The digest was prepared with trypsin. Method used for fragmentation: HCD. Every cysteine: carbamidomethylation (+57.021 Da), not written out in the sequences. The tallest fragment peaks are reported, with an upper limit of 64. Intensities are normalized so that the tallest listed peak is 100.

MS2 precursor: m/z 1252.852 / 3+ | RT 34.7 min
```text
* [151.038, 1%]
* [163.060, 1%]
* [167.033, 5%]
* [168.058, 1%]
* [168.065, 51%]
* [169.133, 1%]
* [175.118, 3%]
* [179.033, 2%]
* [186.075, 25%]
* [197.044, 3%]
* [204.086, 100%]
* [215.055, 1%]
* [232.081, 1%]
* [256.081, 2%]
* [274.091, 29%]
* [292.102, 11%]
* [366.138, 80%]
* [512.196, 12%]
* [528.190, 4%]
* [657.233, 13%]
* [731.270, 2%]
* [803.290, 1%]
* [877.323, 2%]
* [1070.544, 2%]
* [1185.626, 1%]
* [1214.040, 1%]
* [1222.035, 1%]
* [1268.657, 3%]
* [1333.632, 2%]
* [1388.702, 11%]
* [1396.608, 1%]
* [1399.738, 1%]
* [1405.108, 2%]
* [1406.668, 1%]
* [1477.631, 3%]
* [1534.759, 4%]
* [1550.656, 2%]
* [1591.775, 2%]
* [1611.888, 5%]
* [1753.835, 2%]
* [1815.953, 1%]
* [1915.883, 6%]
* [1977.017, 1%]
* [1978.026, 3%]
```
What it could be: unknown